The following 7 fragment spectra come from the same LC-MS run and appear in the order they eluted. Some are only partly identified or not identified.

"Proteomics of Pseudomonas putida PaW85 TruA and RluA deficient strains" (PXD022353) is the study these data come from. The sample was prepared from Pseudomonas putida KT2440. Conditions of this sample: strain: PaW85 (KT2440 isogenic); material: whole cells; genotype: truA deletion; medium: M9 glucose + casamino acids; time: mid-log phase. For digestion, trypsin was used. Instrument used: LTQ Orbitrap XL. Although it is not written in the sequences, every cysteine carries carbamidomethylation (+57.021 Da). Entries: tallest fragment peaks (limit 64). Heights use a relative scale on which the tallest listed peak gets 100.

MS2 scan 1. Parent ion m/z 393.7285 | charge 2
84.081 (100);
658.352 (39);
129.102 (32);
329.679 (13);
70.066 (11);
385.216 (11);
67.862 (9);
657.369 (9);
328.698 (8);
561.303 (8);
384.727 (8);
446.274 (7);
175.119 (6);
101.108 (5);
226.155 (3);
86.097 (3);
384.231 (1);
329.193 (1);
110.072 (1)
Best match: KPSALDR, 0.70 / KPGESIR, 0.10
Neutral mass: 785.442 Da
Ion assignments, taking the likeliest candidate:
84.081 (100) = imm(K-NH3);
658.352 (39) = y6;
129.102 (32) = unassigned;
329.679 (13) = y6^2;
70.066 (11) = imm(P);
385.216 (11) = prec-NH3^2;
67.862 (9) = unassigned;
657.369 (9) = unassigned;
328.698 (8) = unassigned;
561.303 (8) = y5;
384.727 (8) = prec-H2O^2;
446.274 (7) = unassigned;
175.119 (6) = y1;
101.108 (5) = a1;
226.155 (3) = b2;
86.097 (3) = imm(L/I);
384.231 (1) = b4;
329.193 (1) = unassigned;
110.072 (1) = unassigned

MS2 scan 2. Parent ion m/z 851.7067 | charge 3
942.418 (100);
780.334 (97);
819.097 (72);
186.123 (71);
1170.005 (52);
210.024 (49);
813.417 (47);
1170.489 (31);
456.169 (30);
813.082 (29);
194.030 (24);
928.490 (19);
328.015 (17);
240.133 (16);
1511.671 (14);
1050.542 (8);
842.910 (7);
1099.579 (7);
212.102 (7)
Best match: unassigned
Neutral mass: 2552.098 Da

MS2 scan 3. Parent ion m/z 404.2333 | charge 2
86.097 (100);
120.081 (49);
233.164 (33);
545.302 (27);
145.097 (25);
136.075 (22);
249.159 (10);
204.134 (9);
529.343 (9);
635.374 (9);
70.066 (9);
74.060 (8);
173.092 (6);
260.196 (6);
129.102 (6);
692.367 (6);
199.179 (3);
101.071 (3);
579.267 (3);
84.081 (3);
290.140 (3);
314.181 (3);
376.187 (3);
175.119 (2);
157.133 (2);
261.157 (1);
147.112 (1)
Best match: TAFIDLK, 0.30
Neutral mass: 806.452 Da
Ion assignments:
86.097 (100) = imm(L/I);
120.081 (49) = imm(F);
233.164 (33) = unassigned;
545.302 (27) = unassigned;
145.097 (25) = a2;
136.075 (22) = unassigned;
249.159 (10) = unassigned;
204.134 (9) = unassigned;
529.343 (9) = unassigned;
635.374 (9) = y5;
70.066 (9) = unassigned;
74.060 (8) = a1;
173.092 (6) = b2;
260.196 (6) = y2;
129.102 (6) = y1-H2O;
692.367 (6) = unassigned;
199.179 (3) = unassigned;
101.071 (3) = unassigned;
579.267 (3) = unassigned;
84.081 (3) = imm(K-NH3);
290.140 (3) = unassigned;
314.181 (3) = unassigned;
376.187 (3) = internal FID;
175.119 (2) = unassigned;
157.133 (2) = unassigned;
261.157 (1) = unassigned;
147.112 (1) = y1

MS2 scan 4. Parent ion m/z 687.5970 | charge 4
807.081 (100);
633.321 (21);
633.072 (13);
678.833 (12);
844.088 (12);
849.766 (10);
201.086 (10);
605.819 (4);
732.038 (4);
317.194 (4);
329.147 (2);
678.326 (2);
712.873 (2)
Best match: unknown
Neutral mass: 2746.359 Da

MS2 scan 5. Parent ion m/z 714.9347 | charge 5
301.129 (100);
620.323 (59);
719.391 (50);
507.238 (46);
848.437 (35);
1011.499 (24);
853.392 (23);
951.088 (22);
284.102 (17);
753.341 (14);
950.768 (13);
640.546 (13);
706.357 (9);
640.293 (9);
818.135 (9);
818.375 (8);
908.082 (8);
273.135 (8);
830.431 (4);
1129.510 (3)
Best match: no peptide assigned
Neutral mass: 3569.637 Da

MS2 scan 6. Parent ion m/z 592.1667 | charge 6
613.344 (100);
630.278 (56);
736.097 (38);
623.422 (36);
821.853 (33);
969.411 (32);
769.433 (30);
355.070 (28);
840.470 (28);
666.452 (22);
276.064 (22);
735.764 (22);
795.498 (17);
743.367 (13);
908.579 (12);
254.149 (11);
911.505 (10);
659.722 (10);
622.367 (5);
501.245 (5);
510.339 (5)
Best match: no reliable match
Neutral mass: 3546.957 Da

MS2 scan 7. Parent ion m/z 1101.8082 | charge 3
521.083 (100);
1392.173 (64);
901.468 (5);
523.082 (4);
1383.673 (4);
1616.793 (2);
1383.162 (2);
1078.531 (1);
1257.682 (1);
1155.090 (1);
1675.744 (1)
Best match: unknown
Neutral mass: 3302.403 Da